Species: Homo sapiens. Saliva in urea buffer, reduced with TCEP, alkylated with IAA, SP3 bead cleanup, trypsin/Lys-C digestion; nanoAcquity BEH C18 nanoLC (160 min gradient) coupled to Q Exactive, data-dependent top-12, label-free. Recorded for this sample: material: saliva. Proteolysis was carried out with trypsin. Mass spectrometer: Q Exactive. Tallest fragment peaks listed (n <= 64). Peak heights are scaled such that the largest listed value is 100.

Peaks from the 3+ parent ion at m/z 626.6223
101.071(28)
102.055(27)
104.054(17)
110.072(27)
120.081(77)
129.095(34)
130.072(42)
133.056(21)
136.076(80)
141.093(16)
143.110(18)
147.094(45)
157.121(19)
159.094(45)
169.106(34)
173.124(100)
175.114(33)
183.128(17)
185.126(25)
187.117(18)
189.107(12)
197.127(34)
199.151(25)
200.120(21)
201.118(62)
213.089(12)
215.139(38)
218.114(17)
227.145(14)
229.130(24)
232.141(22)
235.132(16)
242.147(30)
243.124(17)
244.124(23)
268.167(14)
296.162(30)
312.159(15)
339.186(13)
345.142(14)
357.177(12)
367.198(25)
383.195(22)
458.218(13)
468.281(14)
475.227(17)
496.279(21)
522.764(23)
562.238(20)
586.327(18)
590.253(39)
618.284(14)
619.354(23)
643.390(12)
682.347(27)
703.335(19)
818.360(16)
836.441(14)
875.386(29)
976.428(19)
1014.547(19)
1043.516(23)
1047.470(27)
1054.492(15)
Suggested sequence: EITENLMATGDLDQDGR, 99%
Formula: C75H124N22O32S; Precursor mass error: -1.2 ppm; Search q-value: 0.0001; Protein's organism: Homo sapiens; Neutral mass: 1876.845 Da; Order not shown by the fragments: E1-M7, Q14-D15, G16-R17
Identified fragments:
immonium Q: 101.071
a1: 102.055
immonium M: 104.054
a2: 215.139
y2: 232.141
y4: 475.227
y5: 590.253
b6-H2O: 682.347
y6: 703.335
y7: 818.360
y8: 875.386
y9: 976.428
y10: 1047.470